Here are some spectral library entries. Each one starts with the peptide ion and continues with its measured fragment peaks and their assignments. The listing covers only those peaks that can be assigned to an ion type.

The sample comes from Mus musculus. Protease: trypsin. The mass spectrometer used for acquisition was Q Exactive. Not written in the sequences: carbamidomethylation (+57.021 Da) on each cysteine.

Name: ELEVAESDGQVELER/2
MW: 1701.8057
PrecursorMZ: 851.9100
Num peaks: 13
84.045 570 immonium E-H2O
86.097 870 immonium L/I
102.055 856 a1
175.117 217 y1
215.138 925 a2
225.123 682 b2-H2O
243.133 926 b2
354.162 781 b3-H2O
372.180 833 b3
546.279 268 y4
830.443 520 y7
945.453 295 y8
1032.497 999 y9
Confidence: confident, 99%

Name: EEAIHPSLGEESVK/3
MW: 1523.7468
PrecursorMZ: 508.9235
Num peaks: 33
84.044 658 immonium E-H2O
84.081 279 immonium K-NH3
86.097 999 immonium L/I
102.055 286 a1
110.072 628 immonium H
129.103 330 y1-H2O
130.086 104 y1-NH3
143.118 42 internal-LG-CO
147.112 190 y1
157.098 36 internal-PS-CO
159.076 42 internal-GE-CO
167.082 114 internal-PS-H2O
171.114 34 internal-LG
173.128 44 internal-SL-CO
185.092 39 internal-PS
187.071 64 internal-GE
201.122 43 internal-SL
231.097 69 a2
235.119 97 internal-HP
241.082 127 b2-H2O
246.183 49 y2
251.153 77 internal-IH
333.216 70 y3
444.245 32 y4-H2O
462.261 78 y4
562.259 89 b5-H2O
591.302 32 y5
648.317 195 y6
746.341 54 b7-H2O
761.403 34 y7
848.443 86 y8
927.487 37 y9-H2O
945.486 260 y9
Confidence: confident, 99%